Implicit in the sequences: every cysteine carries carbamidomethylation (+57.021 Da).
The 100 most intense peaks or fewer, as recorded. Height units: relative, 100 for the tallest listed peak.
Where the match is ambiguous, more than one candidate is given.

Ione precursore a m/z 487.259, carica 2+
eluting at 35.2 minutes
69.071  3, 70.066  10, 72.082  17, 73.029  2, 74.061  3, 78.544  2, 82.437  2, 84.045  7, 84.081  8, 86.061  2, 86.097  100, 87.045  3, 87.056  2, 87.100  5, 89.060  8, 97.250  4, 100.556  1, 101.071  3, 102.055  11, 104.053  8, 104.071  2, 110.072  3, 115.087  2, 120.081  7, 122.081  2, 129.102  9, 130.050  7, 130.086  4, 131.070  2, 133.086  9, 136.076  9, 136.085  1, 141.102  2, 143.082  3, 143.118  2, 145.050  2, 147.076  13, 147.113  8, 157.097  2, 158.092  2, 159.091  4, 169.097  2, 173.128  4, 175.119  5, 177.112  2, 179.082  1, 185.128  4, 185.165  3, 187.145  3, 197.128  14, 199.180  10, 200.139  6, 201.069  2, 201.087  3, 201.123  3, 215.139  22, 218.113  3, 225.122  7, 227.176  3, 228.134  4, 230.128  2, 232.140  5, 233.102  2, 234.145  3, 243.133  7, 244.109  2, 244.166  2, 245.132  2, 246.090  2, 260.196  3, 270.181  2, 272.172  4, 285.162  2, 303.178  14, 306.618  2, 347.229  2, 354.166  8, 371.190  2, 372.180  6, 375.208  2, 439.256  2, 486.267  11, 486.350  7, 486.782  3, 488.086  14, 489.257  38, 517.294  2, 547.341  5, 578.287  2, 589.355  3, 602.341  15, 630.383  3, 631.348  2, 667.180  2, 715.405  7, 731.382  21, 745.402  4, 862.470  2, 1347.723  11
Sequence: ELEIWAGR
Assignment confidence: 99%
Other possibilities: none in contention
PTMs: none
Chemical formula: C44H68N12O13
Calculated mass: 972.5029 Da
Matched intensity: 45%
Backbone bonds with an ion: 6 of 7
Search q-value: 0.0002
Marked peaks:
- 175.119: y1
- 232.140: y2
- 303.178: y3
- 489.257: y4
- 245.132: y4^2+
- 602.341: y5
- 731.382: y6
- 243.133: b2
- 372.180: b3
- 158.092: y1-NH3
- 225.122: b2-H2O
- 354.166: b3-H2O
- 102.055: a1
- 215.139: a2
- 84.045: Imm-E-H2O
- 86.097: Imm-L/I
- 159.091: Imm-W
- 87.100: Imm-L/I M+1

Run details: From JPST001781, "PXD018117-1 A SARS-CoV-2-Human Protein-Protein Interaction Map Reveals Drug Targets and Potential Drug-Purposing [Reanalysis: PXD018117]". Enzyme: trypsin. Source instrument: Q Exactive Plus.